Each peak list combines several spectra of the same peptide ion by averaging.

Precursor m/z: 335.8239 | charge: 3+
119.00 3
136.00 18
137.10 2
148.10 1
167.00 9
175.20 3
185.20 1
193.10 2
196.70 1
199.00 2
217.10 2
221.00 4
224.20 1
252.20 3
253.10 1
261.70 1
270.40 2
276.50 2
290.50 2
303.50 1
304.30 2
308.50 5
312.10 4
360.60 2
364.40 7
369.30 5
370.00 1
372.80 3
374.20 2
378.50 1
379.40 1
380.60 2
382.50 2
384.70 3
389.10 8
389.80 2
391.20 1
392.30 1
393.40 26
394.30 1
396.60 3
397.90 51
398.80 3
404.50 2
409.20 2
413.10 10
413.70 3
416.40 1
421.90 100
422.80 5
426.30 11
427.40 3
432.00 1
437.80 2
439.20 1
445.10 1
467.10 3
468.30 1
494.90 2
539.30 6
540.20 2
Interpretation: YGDMINHR
Probability correct: 99%
Runners-up: none
Formula: C42H64N14O13S
Matched intensity: 54%
Organism: Escherichia coli
Residues whose order the peaks leave open: D3-M4
Interpreted peaks: imm Y 136.00; y1+ 175.20; a2+ 193.10; b2+ 221.00; y2+ 312.10; y6++ 393.40; y7-H2O++ or y7-NH3++ 413.10; y7++ 421.90; y3+ 426.30; y3+ isotope 427.40; b4+ 467.10; b4+ isotope 468.30; y4+ 539.30; y4+ isotope 540.20

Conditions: Organism of origin: Escherichia coli. Dissociation method: CID. Fragment tolerance: 0.5 m/z.